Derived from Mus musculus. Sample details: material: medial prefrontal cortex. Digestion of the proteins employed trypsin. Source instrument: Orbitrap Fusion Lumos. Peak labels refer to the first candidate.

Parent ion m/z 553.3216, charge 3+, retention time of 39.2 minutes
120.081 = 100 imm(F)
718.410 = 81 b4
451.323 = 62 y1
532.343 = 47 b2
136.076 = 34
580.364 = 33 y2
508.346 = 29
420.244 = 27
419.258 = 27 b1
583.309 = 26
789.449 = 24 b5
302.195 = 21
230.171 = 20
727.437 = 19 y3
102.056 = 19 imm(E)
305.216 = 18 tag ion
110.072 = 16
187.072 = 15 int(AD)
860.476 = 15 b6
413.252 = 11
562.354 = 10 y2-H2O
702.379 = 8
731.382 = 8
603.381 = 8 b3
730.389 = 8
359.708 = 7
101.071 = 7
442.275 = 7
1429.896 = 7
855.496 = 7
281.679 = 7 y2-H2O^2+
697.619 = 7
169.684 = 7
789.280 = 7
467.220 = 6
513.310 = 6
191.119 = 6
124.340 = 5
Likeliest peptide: [+304.2071]-NLADAAAFEK[+304.2071] (prob. 99%)
Modifications: a TMTpro tag on the N-terminus and a TMTpro tag on K10
Theoretical neutral mass: 1656.9332 Da
Bonds covered: 9 of 9
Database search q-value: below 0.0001
Protein: Adhesion G protein-coupled receptor L1 (Adgrl1, Q80TR1)
Species: Mus musculus